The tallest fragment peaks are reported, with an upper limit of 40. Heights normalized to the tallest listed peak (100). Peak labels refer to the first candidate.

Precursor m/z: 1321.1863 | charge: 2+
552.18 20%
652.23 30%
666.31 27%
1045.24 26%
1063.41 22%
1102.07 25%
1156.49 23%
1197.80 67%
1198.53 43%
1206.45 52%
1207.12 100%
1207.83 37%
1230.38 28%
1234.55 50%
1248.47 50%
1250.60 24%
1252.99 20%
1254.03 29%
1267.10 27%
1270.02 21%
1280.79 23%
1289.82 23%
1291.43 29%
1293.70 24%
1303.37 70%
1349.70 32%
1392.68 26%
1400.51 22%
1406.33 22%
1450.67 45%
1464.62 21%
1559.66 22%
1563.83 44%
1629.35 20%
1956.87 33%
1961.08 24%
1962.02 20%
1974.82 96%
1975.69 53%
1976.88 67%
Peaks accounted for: {"y6": 666.31, "y12": 1248.47, "y14 +TD": 1464.62, "y18": 1974.82, "y19^2+ +N(deam)": 1045.24, "y20^2+ +I": 1102.07, "y22^2+ +PL": 1207.12, "b5": 552.18, "y12-H2O": 1230.38, "y15-H2O": 1559.66, "a11": 1250.60, "y18 iso1": 1975.69}
Peptide: DLPLIN(deam)PNWLTDPTDVAVAIATYK
How sure: very low, 20%
Next best: DLPLINPNWLTDPTDVAVAIATYK via the M+1 peak (very low, 15%); DLPLINPN(deam)WLTDPTDVAVAIATYK (very low, 10%)

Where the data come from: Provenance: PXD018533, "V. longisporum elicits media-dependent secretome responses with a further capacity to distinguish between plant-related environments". The sample derives from Verticillium longisporum. The protease used was trypsin. Run on LTQ Orbitrap Velos, fragmented with CID. MS2 resolution: low (0.5 m/z tolerance).